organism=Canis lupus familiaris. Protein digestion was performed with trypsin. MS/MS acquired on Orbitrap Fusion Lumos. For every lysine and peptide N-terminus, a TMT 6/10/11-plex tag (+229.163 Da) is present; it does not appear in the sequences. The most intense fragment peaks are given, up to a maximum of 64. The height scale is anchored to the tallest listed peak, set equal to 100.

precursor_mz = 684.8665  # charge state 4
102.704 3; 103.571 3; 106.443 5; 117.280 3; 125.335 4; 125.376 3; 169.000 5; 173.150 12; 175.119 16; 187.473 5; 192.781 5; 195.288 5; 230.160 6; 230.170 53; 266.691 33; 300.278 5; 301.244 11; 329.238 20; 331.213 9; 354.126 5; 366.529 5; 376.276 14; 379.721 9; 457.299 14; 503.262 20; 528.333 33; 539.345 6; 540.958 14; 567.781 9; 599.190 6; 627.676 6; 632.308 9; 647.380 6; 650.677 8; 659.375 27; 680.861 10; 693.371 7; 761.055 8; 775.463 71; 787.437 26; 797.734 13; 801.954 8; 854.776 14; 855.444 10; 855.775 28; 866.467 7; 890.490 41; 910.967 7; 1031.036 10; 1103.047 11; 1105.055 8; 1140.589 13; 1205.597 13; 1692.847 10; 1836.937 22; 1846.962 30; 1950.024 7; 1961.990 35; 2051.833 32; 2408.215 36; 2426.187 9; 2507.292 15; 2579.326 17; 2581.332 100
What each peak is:
m/z 175.119: y_1
m/z 266.691: y_2^2+
m/z 331.213: y_3^2+
m/z 775.463: y_4
m/z 890.490: y_5
m/z 503.262: y_6^2+
m/z 567.781: y_7^2+
m/z 632.308: y_8^2+
m/z 540.958: y_9^3+
m/z 1836.937: y_11
m/z 1950.024: y_12
m/z 650.677: y_12^3+
m/z 693.371: y_13^3+
m/z 1105.055: y_14^2+
m/z 1140.589: y_15^2+
m/z 2408.215: y_16
m/z 329.238: b_1
m/z 457.299: b_2
m/z 528.333: b_3
m/z 659.375: b_4
m/z 787.437: b_5
m/z 801.954: b_10^2+
m/z 866.467: b_11^2+
m/z 1846.962: b_12
m/z 1961.990: b_13
m/z 1103.047: b_15^2+
m/z 854.776: b_16^3+
m/z 379.721: y_4-NH3^2+
m/z 1031.036: y_13-NH3^2+
m/z 301.244: a_1
m/z 230.170: cleaved tag
Candidate: VQAMQISEKEEDDNEKR, probability 99%
Monoisotopic mass: 2735.4368 Da
Precursor mass error: +0.0 ppm
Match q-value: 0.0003
Protein's organism: Canis lupus
Measured neutral mass: 2735.437 Da
Order not fixed by the main ion series: S7-E8